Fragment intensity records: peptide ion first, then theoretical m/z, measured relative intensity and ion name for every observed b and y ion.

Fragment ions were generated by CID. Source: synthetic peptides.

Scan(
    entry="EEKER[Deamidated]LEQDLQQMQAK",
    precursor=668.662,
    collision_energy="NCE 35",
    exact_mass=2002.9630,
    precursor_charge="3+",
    mz=[218.150, 259.092, 303.157, 346.208, 367.187, 387.187, 423.729, 458.225, 477.249, 481.242, 516.230, 522.254, 545.271, 579.767, 605.308, 609.793, 636.309, 673.315, 700.339, 733.366, 744.877, 764.368, 786.399, 809.399, 829.888, 846.450, 873.446, 893.917, 915.442, 929.436, 937.967, 961.477, 1043.500, 1089.536, 1158.527, 1218.578, 1271.611],
    int=[12, 1, 2, 17, 7, 1, 8, 4, 43, 6, 2, 6, 30, 9, 71, 23, 29, 2, 12, 100, 6, 17, 9, 4, 20, 21, 11, 29, 9, 22, 2, 34, 2, 13, 5, 2, 3],
    label=["y2", "b2", "y5++", "y3", "y6++", "b3", "y7++", "b7++", "y4", "y8++", "b4", "b8++", "y9++", "b9++", "y5", "y10++", "b10++", "b5", "b11++", "y6", "y12++", "b12++", "b6", "y13++", "b13++", "y7", "y14++", "b14++", "b7", "b15++", "y15++", "y8", "b8", "y9", "b9", "y10", "b10"]
)

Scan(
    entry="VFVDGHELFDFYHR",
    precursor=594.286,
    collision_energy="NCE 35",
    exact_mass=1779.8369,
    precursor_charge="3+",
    mz=[175.119, 247.144, 311.658, 312.178, 392.685, 442.706, 461.239, 475.241, 499.248, 563.769, 580.275, 622.310, 660.810, 718.323, 737.337, 767.857, 784.362, 803.870, 841.392, 884.405, 897.446],
    int=[1, 10, 1, 2, 1, 1, 2, 3, 2, 2, 5, 2, 7, 22, 2, 100, 2, 2, 21, 1, 1],
    label=["y1", "b2", "y4++", "y2", "b7++", "y6++", "b4", "y3", "y7++", "y8++", "b10++", "y4", "y10++", "y11++", "y5", "y12++", "b7", "b13++", "y13++", "y6", "b8"]
)

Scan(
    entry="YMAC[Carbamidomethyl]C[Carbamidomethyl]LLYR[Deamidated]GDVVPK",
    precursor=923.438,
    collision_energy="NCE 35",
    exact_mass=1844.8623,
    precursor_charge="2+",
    mz=[295.111, 343.234, 366.148, 442.302, 526.179, 557.329, 614.351, 616.767, 660.853, 686.209, 740.868, 752.325, 771.436, 776.387, 799.294, 841.907, 850.386, 912.378, 934.499, 1047.583, 1075.441, 1160.667, 1232.526, 1289.548, 1320.698, 1404.574, 1480.729, 1503.643, 1551.766, 1602.711],
    int=[4, 42, 3, 14, 5, 13, 78, 3, 3, 5, 15, 3, 48, 16, 24, 4, 2, 43, 54, 42, 38, 13, 21, 5, 14, 7, 4, 42, 6, 100],
    label=["b2", "y3", "b3", "y4", "b4", "y5", "y6", "b9++", "y11++", "b5", "y12++", "b12++", "y7", "y13++", "b6", "y14++", "b14++", "b7", "y8", "y9", "b8", "y10", "b9", "b10", "y11", "b11", "y12", "b12", "y13", "b13"]
)

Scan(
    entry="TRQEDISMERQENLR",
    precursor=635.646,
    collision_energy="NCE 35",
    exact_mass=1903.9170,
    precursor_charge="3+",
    mz=[258.156, 288.203, 372.188, 386.215, 402.246, 408.228, 415.704, 472.749, 515.257, 531.289, 538.269, 545.745, 581.785, 623.796, 630.284, 638.327, 659.347, 687.825, 695.841, 743.368, 752.346, 760.362, 809.368, 815.448, 824.391, 830.400, 865.910, 961.441, 1090.483],
    int=[4, 2, 1, 2, 15, 26, 1, 2, 9, 7, 2, 2, 8, 27, 100, 3, 11, 4, 16, 9, 19, 11, 21, 16, 38, 6, 13, 2, 5],
    label=["b2", "y2", "b6++", "b3", "y3", "y6++", "b7++", "y7++", "b4", "y4", "y8++", "b9++", "y9++", "b10++", "b5", "y10++", "y5", "b11++", "y11++", "b6", "b12++", "y12++", "b13++", "y6", "y13++", "b7", "b14++", "b8", "b9"]
)

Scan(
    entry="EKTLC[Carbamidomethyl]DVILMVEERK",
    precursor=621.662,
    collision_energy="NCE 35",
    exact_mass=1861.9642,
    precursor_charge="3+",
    mz=[216.632, 258.145, 303.214, 330.687, 396.208, 432.257, 452.750, 472.277, 480.247, 509.292, 536.789, 558.826, 561.299, 651.843, 660.367, 696.355, 747.334, 752.897, 780.886, 791.408, 803.421, 846.403, 858.937, 867.468, 904.492, 1017.576, 1072.571, 1203.611],
    int=[1, 4, 6, 3, 5, 7, 6, 1, 3, 5, 5, 8, 16, 11, 11, 30, 2, 27, 2, 11, 100, 3, 2, 2, 9, 2, 2, 1],
    label=["y3++", "b2", "y2", "y5++", "y6++", "y3", "y7++", "b4", "b8++", "y8++", "b9++", "y9++", "y4", "b11++", "y5", "y11++", "b6", "y12++", "b13++", "y6", "y13++", "b7", "b14++", "y14++", "y7", "y8", "b9", "b10"]
)

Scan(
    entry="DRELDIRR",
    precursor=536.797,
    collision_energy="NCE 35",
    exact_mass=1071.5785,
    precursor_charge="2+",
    mz=[175.119, 257.635, 315.148, 371.690, 401.178, 444.304, 479.283, 514.262, 559.331, 629.289, 672.415, 742.373, 898.474],
    int=[19, 2, 1, 1, 39, 98, 15, 27, 2, 6, 100, 3, 18],
    label=["y1", "b4++", "b5++", "b6++", "b3", "y3", "y7++", "b4", "y4", "b5", "y5", "b6", "b7"]
)

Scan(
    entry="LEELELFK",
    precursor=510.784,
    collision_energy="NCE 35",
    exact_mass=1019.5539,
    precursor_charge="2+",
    mz=[243.134, 294.181, 372.177, 407.265, 485.261, 536.308, 614.303, 649.392, 727.387, 778.435, 874.456, 907.477],
    int=[35, 4, 7, 5, 3, 9, 2, 16, 2, 100, 3, 12],
    label=["b2", "y2", "b3", "y3", "b4", "y4", "b5", "y5", "b6", "y6", "b7", "y7"]
)

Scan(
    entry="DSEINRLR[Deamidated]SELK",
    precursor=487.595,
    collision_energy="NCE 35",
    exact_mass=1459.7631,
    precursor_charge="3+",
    mz=[147.113, 203.066, 260.197, 317.182, 332.109, 358.172, 373.724, 389.239, 414.714, 445.193, 451.775, 476.271, 508.796, 559.236, 565.338, 601.294, 629.859, 633.357, 657.836, 673.375, 715.337, 746.441, 828.421],
    int=[2, 14, 12, 2, 12, 5, 3, 2, 9, 12, 21, 37, 68, 1, 92, 34, 100, 9, 21, 3, 2, 6, 2],
    label=["y1", "b2", "y2", "y5++", "b3", "b6++", "y6++", "y3", "b7++", "b4", "y7++", "y4", "y8++", "b5", "y9++", "b10++", "y10++", "y5", "b11++", "y11++", "b6", "y6", "b7"]
)

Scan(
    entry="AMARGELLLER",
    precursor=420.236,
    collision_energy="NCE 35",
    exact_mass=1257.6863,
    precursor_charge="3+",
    mz=[175.119, 203.085, 209.126, 215.615, 265.668, 304.162, 308.647, 322.211, 365.189, 386.732, 478.273, 493.293, 528.812, 530.330, 594.332, 616.287, 643.414, 729.371, 842.455],
    int=[20, 7, 3, 1, 8, 13, 2, 4, 10, 3, 7, 2, 100, 15, 11, 6, 2, 13, 4],
    label=["y1", "b2", "y3++", "b4++", "y4++", "y2", "b6++", "y5++", "b7++", "y6++", "b9++", "y8++", "y9++", "y4", "y10++", "b6", "y5", "b7", "b8"]
)

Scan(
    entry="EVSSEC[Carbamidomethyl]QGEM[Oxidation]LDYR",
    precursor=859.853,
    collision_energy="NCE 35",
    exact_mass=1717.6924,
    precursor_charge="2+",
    mz=[316.150, 338.182, 403.182, 453.209, 514.229, 532.225, 566.293, 594.245, 658.766, 692.256, 702.282, 713.329, 745.798, 795.332, 820.314, 842.371, 877.336, 899.393, 1006.378, 1027.451, 1153.414, 1187.482, 1266.498, 1316.525, 1381.525, 1403.557, 1490.589, 1544.588],
    int=[3, 55, 2, 26, 11, 7, 32, 10, 4, 8, 16, 45, 100, 6, 14, 46, 2, 85, 11, 28, 16, 71, 12, 15, 24, 11, 7, 8],
    label=["b3", "y2", "b4", "y3", "y8++", "b5", "y4", "y9++", "y10++", "b6", "y11++", "y5", "y12++", "y13++", "b7", "y6", "b8", "y7", "b9", "y8", "b10", "y9", "b11", "y10", "b12", "y11", "y12", "b13"]
)

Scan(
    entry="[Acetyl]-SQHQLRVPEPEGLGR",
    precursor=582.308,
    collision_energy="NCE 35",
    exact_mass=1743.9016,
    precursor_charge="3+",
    mz=[266.148, 314.674, 379.196, 395.167, 396.709, 402.246, 427.722, 446.243, 477.256, 494.770, 523.226, 531.289, 555.307, 559.291, 607.817, 611.849, 628.341, 636.310, 672.339, 675.878, 700.849, 744.408, 757.384, 785.902, 792.411, 808.437, 854.437, 891.480, 953.505, 1117.575],
    int=[2, 19, 2, 16, 64, 16, 16, 46, 4, 6, 27, 7, 36, 73, 2, 76, 80, 10, 7, 100, 3, 93, 11, 4, 5, 3, 55, 25, 7, 7],
    label=["y5++", "y6++", "y7++", "b3", "b6++", "y4", "y8++", "b7++", "y9++", "b8++", "b4", "y5", "y10++", "b9++", "b10++", "y11++", "y6", "b5", "b11++", "y12++", "b12++", "y13++", "y7", "b14++", "b6", "y14++", "y8", "b7", "y9", "b9"]
)

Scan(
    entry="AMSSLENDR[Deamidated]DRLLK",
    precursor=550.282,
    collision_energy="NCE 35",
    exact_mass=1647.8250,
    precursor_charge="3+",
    mz=[203.085, 290.117, 490.233, 515.786, 580.307, 636.849, 680.365, 723.881, 789.401],
    int=[8, 1, 1, 2, 8, 6, 10, 100, 3],
    label=["b2", "b3", "b5", "y8++", "y9++", "y10++", "y11++", "y12++", "y13++"]
)